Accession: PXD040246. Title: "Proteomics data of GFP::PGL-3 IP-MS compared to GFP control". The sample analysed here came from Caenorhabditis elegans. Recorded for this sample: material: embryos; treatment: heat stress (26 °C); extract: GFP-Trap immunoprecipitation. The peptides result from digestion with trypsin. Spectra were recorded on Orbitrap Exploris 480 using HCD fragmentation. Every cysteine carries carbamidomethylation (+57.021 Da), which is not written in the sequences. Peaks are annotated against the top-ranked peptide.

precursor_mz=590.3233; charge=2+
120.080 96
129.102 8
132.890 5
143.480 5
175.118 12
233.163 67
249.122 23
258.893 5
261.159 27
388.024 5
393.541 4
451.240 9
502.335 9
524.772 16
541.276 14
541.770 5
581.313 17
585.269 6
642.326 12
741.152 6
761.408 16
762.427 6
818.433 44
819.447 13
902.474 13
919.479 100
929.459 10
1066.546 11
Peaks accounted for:
120.08 → immonium F
175.12 → y1
233.16 → a2
249.12 → internal FT
261.16 → b2
451.24 → y9-H2O(2+)
502.34 → y4
524.77 → y10-H2O(2+)
581.31 → parent-H2O(2+)
761.41 → y7
818.43 → y8
919.48 → y9
1066.55 → y10
Plausible peptides:
- LFTGGSDTIIR [0.99]
PTMs: none; Chemical formula: C52H86N14O17; Theoretical neutral mass: 1178.6295 Da; Mass error: +2.1 ppm; Explained intensity: 79%; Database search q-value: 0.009; Protein: WD repeat-containing protein 48 homolog (wdr-48, Q20059); Location: 44-54